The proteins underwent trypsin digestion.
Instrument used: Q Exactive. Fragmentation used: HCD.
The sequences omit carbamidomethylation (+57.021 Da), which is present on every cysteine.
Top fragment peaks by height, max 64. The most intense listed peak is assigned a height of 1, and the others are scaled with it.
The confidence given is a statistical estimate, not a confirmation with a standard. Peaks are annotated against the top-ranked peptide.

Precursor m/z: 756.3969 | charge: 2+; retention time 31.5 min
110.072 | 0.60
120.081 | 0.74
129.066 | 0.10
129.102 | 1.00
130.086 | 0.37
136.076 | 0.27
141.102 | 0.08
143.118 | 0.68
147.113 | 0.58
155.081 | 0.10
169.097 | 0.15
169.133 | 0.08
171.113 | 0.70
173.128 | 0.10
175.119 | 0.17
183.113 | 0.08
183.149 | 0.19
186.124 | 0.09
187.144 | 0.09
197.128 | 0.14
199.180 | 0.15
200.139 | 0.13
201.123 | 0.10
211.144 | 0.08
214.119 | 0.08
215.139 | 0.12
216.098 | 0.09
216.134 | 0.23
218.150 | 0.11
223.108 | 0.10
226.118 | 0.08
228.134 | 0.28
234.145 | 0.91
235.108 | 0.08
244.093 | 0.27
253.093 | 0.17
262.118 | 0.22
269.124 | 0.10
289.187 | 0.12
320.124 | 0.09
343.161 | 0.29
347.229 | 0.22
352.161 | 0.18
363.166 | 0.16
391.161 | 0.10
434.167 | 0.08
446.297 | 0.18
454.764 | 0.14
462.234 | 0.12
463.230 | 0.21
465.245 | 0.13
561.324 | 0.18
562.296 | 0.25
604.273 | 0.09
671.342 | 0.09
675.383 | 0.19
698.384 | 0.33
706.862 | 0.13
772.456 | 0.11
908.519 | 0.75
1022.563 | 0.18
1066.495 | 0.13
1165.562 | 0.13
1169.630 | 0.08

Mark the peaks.
110.072 imm(H); 120.081 imm(F); 129.066 internal AG; 129.102 y1-H2O; 130.086 y1-NH3; 143.118 a2; 147.113 y1; 171.113 b2; 173.128 internal IS-CO; 183.113 internal IS-H2O; 183.149 internal PI-CO; 200.139 a3; 201.123 internal IS; 211.144 internal PI; 216.134 y2-H2O; 228.134 b3; 234.145 y2; 244.093 internal AGD; 253.093 internal HD; 262.118 internal FN; 320.124 internal GDF; 343.161 b4; 347.229 y3; 352.161 internal HDV; 391.161 internal AGDF; 434.167 internal GDFN; 446.297 y4; 454.764 y8 2+; 463.230 internal PIHD; 465.245 internal IHDV; 561.324 y5; 562.296 internal PIHDV; 604.273 b6; 671.342 y12 2+; 675.383 internal PIHDVI; 698.384 y6; 706.862 y13 2+; 908.519 y8; 1022.563 y9; 1066.495 b10; 1165.562 b11; 1169.630 y10

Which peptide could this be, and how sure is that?
VAGDFNPIHDVISK 0.99

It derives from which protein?
DUF3581 domain-containing protein (VSAL_I1766, B6EN40), residues 28 to 41.

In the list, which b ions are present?
b2, b3, b4, b6, b10 and b11.

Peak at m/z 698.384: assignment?
Peak at m/z 698.384, assigned y6: the last 6 residues (HDVISK), charge 1+.